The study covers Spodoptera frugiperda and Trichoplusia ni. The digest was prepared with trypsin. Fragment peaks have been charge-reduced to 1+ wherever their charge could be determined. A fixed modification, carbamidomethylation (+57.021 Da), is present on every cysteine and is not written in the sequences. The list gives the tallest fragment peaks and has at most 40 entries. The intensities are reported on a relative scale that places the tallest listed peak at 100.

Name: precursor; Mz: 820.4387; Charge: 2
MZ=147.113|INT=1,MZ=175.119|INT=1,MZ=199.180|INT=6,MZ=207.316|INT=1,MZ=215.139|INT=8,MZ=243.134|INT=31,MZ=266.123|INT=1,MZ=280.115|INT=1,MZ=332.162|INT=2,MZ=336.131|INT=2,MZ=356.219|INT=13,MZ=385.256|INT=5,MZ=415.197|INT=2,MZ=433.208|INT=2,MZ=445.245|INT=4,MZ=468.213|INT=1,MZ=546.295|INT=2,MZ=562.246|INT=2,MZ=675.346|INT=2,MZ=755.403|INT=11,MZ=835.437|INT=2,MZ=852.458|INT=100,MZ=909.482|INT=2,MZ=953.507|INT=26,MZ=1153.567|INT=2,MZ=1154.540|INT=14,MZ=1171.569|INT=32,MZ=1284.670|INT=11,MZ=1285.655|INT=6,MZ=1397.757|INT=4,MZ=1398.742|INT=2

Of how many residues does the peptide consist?
Its length is 14 residues.

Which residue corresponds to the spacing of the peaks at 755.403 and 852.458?
It works out to 97.055, which fits proline (P) (residue mass 97.053).

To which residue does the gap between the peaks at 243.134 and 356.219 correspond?
The separation is 113.085, consistent with leucine or isoleucine (L/I) at residue mass 113.084.

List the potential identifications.
  LELIW(diox)TPPSGEPIR	good, 90%

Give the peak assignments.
[(175.119, "y1"), (385.256, "y3"), (755.403, "y7"), (852.458, "y8"), (953.507, "y9"), (1171.569, "y10"), (1284.670, "y11"), (1397.757, "y12"), (243.134, "b2"), (356.219, "b3"), (835.437, "y8-NH3"), (1153.567, "y10-H2O"), (1154.540, "y10-NH3"), (215.139, "a2"), (332.162, "int IW(diox)"), (415.197, "int IW(diox)T-H2O"), (433.208, "int IW(diox)T"), (445.245, "int LIW(diox)"), (468.213, "int PPSGE"), (546.295, "int LIW(diox)T")]

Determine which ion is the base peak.
m/z 852.458: y8, the last 8 residues (PPSGEPIR), charge 1+.

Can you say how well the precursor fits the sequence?
By calculation the m/z is 820.4381, which means an error of +0.7 ppm.

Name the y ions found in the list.
y1, y3, y7, y8, y9, y10, y11 and y12.

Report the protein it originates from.
Isocitrate dehydrogenase [NADP] (LOC113504438, A0A7E5WQ99, Trichoplusia ni), residues 187 to 200 (other genes whose proteins hold it: 1).